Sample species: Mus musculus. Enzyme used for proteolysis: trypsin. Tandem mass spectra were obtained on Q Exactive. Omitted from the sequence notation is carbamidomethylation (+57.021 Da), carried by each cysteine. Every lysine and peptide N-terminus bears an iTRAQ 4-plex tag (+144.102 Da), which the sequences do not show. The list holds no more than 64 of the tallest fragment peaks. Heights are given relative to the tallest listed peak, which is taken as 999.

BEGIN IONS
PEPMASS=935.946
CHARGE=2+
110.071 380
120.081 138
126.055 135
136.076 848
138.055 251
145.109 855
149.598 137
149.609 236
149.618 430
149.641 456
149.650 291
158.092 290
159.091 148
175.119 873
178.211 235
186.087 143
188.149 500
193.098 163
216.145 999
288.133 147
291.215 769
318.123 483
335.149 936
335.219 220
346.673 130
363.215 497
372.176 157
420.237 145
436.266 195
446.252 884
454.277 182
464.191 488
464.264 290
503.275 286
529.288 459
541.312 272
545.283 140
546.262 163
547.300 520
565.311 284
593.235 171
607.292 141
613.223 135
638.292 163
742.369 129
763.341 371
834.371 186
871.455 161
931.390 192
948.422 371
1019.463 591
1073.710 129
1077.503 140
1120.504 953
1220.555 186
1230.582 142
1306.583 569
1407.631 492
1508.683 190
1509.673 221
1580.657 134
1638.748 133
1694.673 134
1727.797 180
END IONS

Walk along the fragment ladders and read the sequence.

With a charge of 2+, the precursor at m/z 935.946 amounts to 1869.877 Da as a neutral molecule.

y ions, from the C-terminus, starting at water plus a proton (19.018):
y1 175.119: +156.101 = R
y2 335.149: +160.030 = C(+57.02)
y3 464.191: +129.042 = E
y4 593.235: +129.044 = E
y6 763.341: +170.106 = a gap (could be A + V, or G + L/I, in either order)
y7 834.371: +71.030 = A
y8 948.422: +114.051 = N
y9 1019.463: +71.041 = A
y10 1120.504: +101.041 = T
y11 1306.583: +186.079 = W
y12 1407.631: +101.048 = T
y13 1508.683: +101.052 = T
The gap from the last y ion to the whole peptide (MH+) is 362.20, which corresponds to a gap (could be A + F, after taking off the terminal +144.10, in either order)

b series from the N-terminal end, starting value H+ (1.007):
b1 216.145: +215.138 = A with the terminal +144.10
b2 363.215: +147.070 = F
b3 464.264: +101.049 = T
b4 565.311: +101.047 = T

Together the steps give AFTTWTANA<170.106>EECR, with each open stretch written as its mass.

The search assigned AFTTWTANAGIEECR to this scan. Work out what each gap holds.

170.106 Da is GI, whose residues add up to 170.106.
The peptide's calculated mass is 1869.880 Da.

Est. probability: 0.99
Peak identities:
  120.081 imm(F)
  145.109 whole tag
  158.092 y1-NH3
  159.091 imm(W)
  175.119 y1
  186.087 int. AN
  188.149 a1
  216.145 b1
  288.133 int. TW
  318.123 y2-NH3
  335.149 y2
  335.219 a2
  363.215 b2
  372.176 int. IEE
  436.266 a3
  446.252 b3-H2O
  464.191 y3
  464.264 b3
  547.300 b4-H2O
  565.311 b4
  593.235 y4
  763.341 y6
  834.371 y7
  931.390 y8-NH3
  948.422 y8
  1019.463 y9
  1120.504 y10
  1306.583 y11
  1407.631 y12
  1508.683 y13